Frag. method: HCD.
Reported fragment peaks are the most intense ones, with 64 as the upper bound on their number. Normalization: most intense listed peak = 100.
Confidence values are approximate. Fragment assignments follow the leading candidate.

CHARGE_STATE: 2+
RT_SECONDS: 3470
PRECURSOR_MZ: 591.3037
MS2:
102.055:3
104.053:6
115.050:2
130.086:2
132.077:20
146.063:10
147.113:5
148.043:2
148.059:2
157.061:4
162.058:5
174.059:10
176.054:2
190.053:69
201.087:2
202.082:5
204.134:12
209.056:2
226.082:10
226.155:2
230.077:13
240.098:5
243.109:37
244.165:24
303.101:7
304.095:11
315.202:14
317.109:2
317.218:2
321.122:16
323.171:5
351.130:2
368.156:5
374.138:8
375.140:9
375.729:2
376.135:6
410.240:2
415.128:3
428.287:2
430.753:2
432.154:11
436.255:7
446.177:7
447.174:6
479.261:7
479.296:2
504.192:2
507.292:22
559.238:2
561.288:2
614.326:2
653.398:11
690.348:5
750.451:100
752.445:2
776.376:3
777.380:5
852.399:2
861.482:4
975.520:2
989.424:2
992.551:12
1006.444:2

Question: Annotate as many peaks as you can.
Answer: imm M at 104.053; y(1)-NH3 at 130.086; y(1) at 147.113; a(1) at 162.058; b(1) at 190.053; y(2)-H2O at 226.155; b(2)-CH4SO at 240.098; int. NQ at 243.109; y(2) at 244.165; b(2) at 304.095; y(3) at 315.202; int. QPP at 323.171; b(3)-CH4SO at 368.156; y(7)++ at 375.729; int. PQIA at 410.240; b(3)-NH3 at 415.128; y(4) at 428.287; b(3) at 432.154; int. PPQI at 436.255; int. PPQIA at 507.292; y(6) at 653.398; y(7) at 750.451; y(8)-NH3 at 861.482; y(9)-NH3 at 975.520; y(9) at 992.551

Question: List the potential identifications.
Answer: (ac)-M(ox)NQPPQIAPK, 99%

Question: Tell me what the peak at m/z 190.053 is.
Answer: The signal at m/z 190.053 corresponds to b(1), namely the first residue (M), charge 1+.

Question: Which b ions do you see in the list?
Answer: b1, b2 and b3.

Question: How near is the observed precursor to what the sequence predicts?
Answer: Referenced to the computed m/z of 591.3028, the error is +1.5 ppm.